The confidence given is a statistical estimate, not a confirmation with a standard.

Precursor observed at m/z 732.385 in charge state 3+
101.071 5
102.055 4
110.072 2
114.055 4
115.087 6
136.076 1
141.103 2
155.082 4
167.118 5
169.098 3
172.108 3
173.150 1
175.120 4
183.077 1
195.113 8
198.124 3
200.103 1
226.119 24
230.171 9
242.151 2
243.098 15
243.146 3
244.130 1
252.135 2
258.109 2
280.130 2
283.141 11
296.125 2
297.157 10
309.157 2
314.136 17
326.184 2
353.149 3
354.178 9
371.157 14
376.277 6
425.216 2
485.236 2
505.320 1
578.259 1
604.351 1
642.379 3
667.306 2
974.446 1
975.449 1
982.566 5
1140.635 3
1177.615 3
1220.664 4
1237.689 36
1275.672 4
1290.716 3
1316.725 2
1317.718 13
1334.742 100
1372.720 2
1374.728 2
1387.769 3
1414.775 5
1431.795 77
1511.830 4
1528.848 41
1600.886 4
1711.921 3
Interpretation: [Acetyl]-AEAGPQAPPPPGTPSRHEK[TMT6plex] (0.99)
Mods: acetylation on the N-terminus and a TMT 6/10/11-plex tag on K19
Share of listed intensity explained: 89%
Organism: Homo sapiens
Residues the ladder does not order: P5-A7, G12-T13, P14-R16
Peak identities: 101.071 [Imm-Q], 102.055 [Imm-E], 110.072 [Imm-H], 114.055 [b1+], 141.103 [internal AP-CO], 155.082 [internal GP], 167.118 [internal PP-CO], 169.098 [internal AP], 172.108 [internal QA-CO], 195.113 [internal PP], 198.124 [internal PQ-CO], 200.103 [internal QA], 226.119 [internal PQ], 230.171 [whole tag], 243.098 [b2+], 252.135 [internal PPG], 258.109 [internal EAG], 283.141 [internal GPQ], 296.125 [b3-H2O+], 297.157 [internal PQA], 314.136 [b3+], 353.149 [b4-H2O+], 354.178 [internal AGPQ], 371.157 [b4+], 376.277 [y1+], 505.320 [y2+], 578.259 [b6-H2O+], 642.379 [y3+], 667.306 [b7+], 982.566 [y6+], 1140.635 [y8+], 1220.664 [y9-NH3+], 1237.689 [y9+], 1316.725 [y10-H2O+], 1317.718 [y10-NH3+], 1334.742 [y10+], 1414.775 [y11-NH3+], 1431.795 [y11+], 1511.830 [y12-NH3+], 1528.848 [y12+]

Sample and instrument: The sample comes from Homo sapiens. The sample: strain: iPSC line with NKX2-1 GFP and SFTPC tdTomato reporters; material: iPSC-derived alveolar epithelial type 2 cells; genotype: doxycycline-inducible KRAS G12D in AAVS1; extract: whole proteome; tmt mix: doxycycline vs vehicle. Digested with trypsin. Data acquired on Q Exactive HF-X. Charge deconvolution was applied to those fragments whose charge was readable.